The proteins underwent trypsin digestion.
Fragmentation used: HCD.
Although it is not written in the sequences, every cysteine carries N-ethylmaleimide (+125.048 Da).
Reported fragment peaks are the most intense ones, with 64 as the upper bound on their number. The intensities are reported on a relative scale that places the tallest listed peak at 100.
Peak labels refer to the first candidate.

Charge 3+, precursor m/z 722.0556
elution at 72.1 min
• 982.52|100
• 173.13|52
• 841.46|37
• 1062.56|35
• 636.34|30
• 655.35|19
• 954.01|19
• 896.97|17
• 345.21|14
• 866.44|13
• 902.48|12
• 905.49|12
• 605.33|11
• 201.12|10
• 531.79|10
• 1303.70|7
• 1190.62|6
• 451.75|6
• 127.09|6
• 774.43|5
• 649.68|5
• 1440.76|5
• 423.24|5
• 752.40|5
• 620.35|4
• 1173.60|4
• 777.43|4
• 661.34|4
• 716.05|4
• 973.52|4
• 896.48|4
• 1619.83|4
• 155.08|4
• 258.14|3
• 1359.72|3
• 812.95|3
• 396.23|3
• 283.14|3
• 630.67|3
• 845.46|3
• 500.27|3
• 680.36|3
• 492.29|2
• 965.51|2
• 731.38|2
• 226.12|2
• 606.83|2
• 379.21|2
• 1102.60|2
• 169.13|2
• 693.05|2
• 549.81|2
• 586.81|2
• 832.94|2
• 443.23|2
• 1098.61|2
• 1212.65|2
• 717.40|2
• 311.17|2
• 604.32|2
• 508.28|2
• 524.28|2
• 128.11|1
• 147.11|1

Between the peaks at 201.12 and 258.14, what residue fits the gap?
The spacing comes out at 57.02. That corresponds to glycine (G), residue mass 57.02.

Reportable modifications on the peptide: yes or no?
No, none to report.

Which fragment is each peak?
982.52 is y(18)++; 173.13 is a(2)+; 841.46 is y(15)++; 1062.56 is y(9)+; 636.34 is y(17)+++; 655.35 is y(18)+++; 954.01 is y(17)++; 896.97 is y(16)-NH3++; 345.21 is y(3)+; 866.44 is y(7)+; 905.49 is y(16)++; 605.33 is y(5)+; 201.12 is b(2)+; 531.79 is y(9)++; 1303.70 is y(11)+; 1190.62 is y(10)+; 127.09 is int GP-CO; 1440.76 is y(12)+; 752.40 is y(6)+; 1173.60 is y(10)-NH3+; 777.43 is y(13)++; 716.05 is prec-H2O+++; 973.52 is y(18)-H2O++; 896.48 is y(16)-H2O++; 155.08 is int GP; 258.14 is b(3)+; 812.95 is y(14)++; 283.14 is int GPQ; 492.29 is int LHLQ; 965.51 is y(8)+; 226.12 is int PQ; 379.21 is int HLQ; 1102.60 is b(11)+; 693.05 is y(19)+++; 586.81 is y(10)-H2O++; 832.94 is y(15)-NH3++; 311.17 is int PVN; 604.32 is int PQGALH; 508.28 is y(4)+; 147.11 is y(1)+

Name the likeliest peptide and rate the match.
SIGPQGALHLQPVNFPYPTK
Certainty: confident